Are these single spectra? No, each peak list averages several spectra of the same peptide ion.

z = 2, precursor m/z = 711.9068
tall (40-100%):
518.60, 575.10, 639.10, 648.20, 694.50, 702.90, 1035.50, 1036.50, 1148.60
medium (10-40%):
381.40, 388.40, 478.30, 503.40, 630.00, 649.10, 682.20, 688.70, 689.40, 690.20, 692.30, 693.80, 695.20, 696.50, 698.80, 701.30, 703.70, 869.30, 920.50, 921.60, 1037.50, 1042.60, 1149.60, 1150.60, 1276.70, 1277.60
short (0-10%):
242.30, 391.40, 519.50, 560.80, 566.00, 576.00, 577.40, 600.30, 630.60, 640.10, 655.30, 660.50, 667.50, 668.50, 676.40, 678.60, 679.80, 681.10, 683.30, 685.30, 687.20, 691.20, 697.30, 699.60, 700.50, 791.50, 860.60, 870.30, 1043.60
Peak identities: 388.40 (y3+), 503.40 (y4+), 1042.60 (y9+), 668.50 (y11++), 478.30 (b4+), 577.40 (b5+), 791.50 (b7+), 920.50 (b8+), 1035.50 (b9+), 518.60 (b9++), 1148.60 (b10+), 575.10 (b10++), 1276.70 (b11+), 639.10 (b11++), 660.50 (b6-H2O+), 702.90 (prec-H2O++), 921.60 (b8+ 13C), 1036.50 (b9+ 13C), 1043.60 (y9+ 13C), 1149.60 (b10+ 13C), 1277.60 (b11+ 13C)
Match: SHRPVTLEDLKK
Conf.: high
Protein: Cytochrome P450 4V2 (Cyp4v2, A2RRT9)
Taxon: Rattus norvegicus

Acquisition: Organism(s): Rattus norvegicus. Dissociation method: CID. Low-resolution MS/MS; allow 0.5 m/z on fragment masses.